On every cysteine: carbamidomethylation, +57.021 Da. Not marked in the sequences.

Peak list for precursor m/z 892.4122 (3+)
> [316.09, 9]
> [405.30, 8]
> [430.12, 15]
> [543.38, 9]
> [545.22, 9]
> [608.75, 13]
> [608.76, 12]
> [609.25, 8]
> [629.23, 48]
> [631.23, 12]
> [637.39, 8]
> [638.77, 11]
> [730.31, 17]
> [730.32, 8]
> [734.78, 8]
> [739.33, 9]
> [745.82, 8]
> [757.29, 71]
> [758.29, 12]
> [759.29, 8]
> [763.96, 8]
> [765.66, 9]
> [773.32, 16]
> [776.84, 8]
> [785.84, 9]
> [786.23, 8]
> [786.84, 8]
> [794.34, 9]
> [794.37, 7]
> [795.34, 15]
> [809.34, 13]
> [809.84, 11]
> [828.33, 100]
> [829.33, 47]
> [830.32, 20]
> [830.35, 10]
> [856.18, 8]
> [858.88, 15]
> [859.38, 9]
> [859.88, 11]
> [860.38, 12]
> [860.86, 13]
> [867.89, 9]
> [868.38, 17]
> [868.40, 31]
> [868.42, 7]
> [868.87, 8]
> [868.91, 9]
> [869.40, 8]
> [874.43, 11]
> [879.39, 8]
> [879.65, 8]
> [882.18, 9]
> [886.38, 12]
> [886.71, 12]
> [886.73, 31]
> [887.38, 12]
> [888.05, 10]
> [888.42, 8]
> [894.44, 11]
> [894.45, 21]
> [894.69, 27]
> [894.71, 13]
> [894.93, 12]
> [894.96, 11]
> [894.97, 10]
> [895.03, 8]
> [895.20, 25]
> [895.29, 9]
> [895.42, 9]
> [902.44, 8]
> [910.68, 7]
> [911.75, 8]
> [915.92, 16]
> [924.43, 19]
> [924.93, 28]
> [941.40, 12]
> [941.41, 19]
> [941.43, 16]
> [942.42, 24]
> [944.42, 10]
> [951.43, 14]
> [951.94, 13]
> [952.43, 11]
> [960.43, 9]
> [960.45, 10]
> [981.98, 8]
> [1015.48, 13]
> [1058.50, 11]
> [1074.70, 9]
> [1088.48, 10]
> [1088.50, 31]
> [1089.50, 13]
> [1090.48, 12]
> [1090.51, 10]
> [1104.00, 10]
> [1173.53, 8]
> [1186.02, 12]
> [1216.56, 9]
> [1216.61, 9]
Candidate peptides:
1. EDANTK(gg)SVVDGTGAQFIAQCYMR: 0.99
Mods: a diglycine remnant of ubiquitin on K6
Calculated monoisotopic mass: 2674.2115 Da
Precursor mass error: +1.2 ppm
Bond coverage: 13 of 22
Protein match: Beta-1,3-glucan synthase (GSL1, A0A1W7HIL7)
Position in protein: 829-851
Measured neutral mass: 2674.215 Da
Annotated peaks:
316.09: b3
430.12: b4
629.23: y4
730.31: b14^2
739.33: y5-18
757.29: y5
758.29: y5 13C
773.32: b6
794.34: b15^2
809.34: y14^2
828.33: y6
829.33: y6 13C
858.88: y15^2 or b16-18^2
860.38: b7
868.40: b16^2
886.73: prec-18^3
924.43: b17^2 or y7-17
941.41: y7
942.42: b8-17
951.94: y17^2
1058.50: b9
1088.50: y8
1089.50: y8 13C
1104.00: b20^2
1173.53: b10
1216.56: y9

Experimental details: Sample origin: Euglena gracilis. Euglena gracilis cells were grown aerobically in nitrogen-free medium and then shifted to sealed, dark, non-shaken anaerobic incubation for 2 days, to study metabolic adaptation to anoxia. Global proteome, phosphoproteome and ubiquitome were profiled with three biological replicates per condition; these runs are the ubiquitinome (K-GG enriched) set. Experimental condition: strain: NIES-48; material: cells; treatment: aerobic; medium: nitrogen-free modified Cramer-Myers medium pH 3.5; extract: K-epsilon-GG ubiquitin remnant peptide enrichment; method: timsTOF HT, 60 min gradient, DDA. Proteins were subjected to digestion with trypsin. Fragment masses are of low resolution, good to about 0.5 m/z.